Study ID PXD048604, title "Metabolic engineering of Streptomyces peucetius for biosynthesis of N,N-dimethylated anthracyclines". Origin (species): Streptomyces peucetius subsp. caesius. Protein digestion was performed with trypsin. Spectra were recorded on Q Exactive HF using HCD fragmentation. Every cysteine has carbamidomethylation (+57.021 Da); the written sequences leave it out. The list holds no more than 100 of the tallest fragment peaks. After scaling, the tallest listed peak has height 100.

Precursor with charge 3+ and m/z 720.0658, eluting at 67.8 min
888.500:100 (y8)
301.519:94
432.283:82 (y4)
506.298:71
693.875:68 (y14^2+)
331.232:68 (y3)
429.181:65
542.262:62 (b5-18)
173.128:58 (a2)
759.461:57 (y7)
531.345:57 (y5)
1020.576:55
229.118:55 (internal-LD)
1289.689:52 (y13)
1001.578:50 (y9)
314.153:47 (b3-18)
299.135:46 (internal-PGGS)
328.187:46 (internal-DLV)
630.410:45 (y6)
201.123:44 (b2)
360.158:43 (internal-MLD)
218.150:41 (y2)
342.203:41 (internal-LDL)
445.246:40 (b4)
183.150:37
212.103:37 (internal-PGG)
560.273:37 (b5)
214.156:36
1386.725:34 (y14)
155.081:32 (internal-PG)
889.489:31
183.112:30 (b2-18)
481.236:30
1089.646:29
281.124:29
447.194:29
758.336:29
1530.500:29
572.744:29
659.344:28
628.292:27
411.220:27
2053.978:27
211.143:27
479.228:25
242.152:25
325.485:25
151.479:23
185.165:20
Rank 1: LSMLDLVPGGSSLEEVVTLAK - 0.98
PTMs: none
Formula: C95H164N22O32S
Precursor mass error: +7.1 ppm
Cleavages seen: 13 of 20
Source protein: NADPH-dependent 2,4-dienoyl-CoA reductase (OGH68_19155, A0ABY6I8Q9)
Protein's organism: Streptomyces peucetius
Observed mass: 2157.176 Da
Order not shown by the fragments: L1-S2, M3-L4, L6-V7, G9-S12, A20-K21